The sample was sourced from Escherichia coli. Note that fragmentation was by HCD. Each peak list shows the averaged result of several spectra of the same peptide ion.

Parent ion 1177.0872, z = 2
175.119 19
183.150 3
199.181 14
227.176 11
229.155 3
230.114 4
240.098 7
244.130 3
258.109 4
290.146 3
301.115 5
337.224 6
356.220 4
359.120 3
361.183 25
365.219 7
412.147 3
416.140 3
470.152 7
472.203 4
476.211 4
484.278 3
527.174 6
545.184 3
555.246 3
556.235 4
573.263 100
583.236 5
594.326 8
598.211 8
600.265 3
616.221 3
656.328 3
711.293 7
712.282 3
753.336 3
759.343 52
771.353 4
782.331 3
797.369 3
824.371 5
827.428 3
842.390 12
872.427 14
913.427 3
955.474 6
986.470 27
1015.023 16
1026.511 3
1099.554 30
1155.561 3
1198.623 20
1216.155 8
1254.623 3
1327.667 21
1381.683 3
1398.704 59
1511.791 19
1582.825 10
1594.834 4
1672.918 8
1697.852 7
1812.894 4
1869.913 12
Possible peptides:
1. LIEQGDDAIAEVLNLWPDADR (confidence 0.99)
Theoretical neutral mass: 2352.1598 Da | Matched intensity: 80%
Fragment matches: y1 175.119 | y2 290.146 | y3 361.183 | y4 476.211 | y5 573.263 | y6 759.343 | y7 872.427 | y8 986.470 | y9 1099.554 | y10 1198.623 | y11 1327.667 | y12 1398.704 | y13 1511.791 | y14 1582.825 | y15 1697.852 | y16 1812.894 | y17 1869.913 | b2 227.176 | b3 356.220 | b4 484.278 | b6 656.328 | b7 771.353 | b8 842.390 | b9 955.474 | b10 1026.511 | b11 1155.561 | b12 1254.623 | b15 1594.834 | y5-NH3 556.235 | y12-NH3 1381.683 | b7-H2O 753.336 | a2 199.181 | internal EQ-CO 230.114 | internal EQ-H2O 240.098 | internal EQ 258.109 | internal QGD 301.115 | internal GDDA 359.120 | internal QGDD 416.140